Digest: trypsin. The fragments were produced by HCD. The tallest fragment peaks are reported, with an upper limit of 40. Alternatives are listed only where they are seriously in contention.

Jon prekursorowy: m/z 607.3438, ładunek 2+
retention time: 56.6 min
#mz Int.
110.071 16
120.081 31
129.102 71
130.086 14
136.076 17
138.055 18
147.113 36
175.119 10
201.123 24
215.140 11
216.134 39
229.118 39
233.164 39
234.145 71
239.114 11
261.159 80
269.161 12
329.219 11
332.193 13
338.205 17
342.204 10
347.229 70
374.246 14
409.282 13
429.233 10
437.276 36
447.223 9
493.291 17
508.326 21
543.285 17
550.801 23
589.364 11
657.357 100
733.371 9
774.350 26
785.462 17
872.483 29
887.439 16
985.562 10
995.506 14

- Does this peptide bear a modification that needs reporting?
  Modifications to report: none.

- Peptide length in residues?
  A total of 11 residues.

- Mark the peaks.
  y_1 +K 147.11; y_3 +NA 332.19; y_4 +D 447.22; y_6 +PI 657.36; y_7 +K 785.46; y_8 +S 872.48; y_9 +L 985.56; y_9^2+ 493.29; y_10^2+ +D 550.80; b_2 +ID 229.12; b_3 +L 342.20; b_4 +S 429.23; y_1-H2O 129.10; y_1-NH3 130.09; y_5-NH3 543.29; a_2 201.12; internal-LSK 329.22

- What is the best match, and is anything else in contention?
  IDLSKPIDNAK
How sure: very high

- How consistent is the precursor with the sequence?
  Calculated m/z 607.3430 implies an error of +1.4 ppm.